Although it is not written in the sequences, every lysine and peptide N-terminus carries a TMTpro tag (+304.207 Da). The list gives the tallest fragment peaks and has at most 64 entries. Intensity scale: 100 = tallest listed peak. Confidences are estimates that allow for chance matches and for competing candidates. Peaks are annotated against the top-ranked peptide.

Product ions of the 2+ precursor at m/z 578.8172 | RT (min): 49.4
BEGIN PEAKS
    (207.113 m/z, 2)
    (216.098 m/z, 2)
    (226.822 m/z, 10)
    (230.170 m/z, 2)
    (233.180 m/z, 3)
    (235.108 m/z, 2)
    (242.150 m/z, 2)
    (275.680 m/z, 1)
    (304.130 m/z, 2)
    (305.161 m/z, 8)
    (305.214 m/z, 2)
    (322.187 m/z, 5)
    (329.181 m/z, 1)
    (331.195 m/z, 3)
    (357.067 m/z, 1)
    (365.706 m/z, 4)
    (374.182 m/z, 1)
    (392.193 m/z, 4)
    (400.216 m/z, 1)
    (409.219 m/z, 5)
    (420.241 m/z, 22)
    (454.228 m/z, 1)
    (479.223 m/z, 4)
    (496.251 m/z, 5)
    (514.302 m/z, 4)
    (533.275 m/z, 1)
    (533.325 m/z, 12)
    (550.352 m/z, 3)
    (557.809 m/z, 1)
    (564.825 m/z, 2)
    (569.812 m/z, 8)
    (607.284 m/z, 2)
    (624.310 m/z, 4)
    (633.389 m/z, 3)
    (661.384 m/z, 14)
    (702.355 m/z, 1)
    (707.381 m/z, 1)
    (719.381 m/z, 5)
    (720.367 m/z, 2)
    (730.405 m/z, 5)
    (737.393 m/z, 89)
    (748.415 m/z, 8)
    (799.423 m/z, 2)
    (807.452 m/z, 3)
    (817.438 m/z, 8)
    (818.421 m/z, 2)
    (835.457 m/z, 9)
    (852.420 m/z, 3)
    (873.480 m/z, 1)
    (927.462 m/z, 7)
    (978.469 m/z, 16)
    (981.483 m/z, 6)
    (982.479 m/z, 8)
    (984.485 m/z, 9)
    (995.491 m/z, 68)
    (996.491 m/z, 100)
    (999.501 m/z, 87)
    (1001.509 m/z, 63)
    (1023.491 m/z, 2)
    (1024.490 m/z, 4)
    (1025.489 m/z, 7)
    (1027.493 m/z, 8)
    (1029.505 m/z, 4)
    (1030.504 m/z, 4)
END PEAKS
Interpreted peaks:
mz,ion
322.187,y2
409.219,y3
496.251,y4
624.310,y5
737.393,y6
420.241,b1
533.325,b2
661.384,b3
748.415,b4
305.161,y2-NH3
392.193,y3-NH3
479.223,y4-NH3
607.284,y5-NH3
719.381,y6-H2O
720.367,y6-NH3
730.405,b4-H2O
817.438,b5-H2O
818.421,b5-NH3
633.389,a3
569.812,p-H2O^2
329.181,int. LQS
305.214,tag ion
Peptide: DLQSSFR, probability 99%
Theoretical neutral mass: 1155.6209 Da
Mass error: -0.9 ppm
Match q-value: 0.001

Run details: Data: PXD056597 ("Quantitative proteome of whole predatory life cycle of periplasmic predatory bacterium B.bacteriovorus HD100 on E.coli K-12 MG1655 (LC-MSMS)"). This sample is of Bdellovibrio bacteriovorus HD100 origin. Sample conditions: strain: HD100 and K-12 MG1655; material: cell pellet; genotype: wild type; medium: Ca/HEPES buffer. The protease here was trypsin. The measurements were made on Orbitrap Fusion Lumos.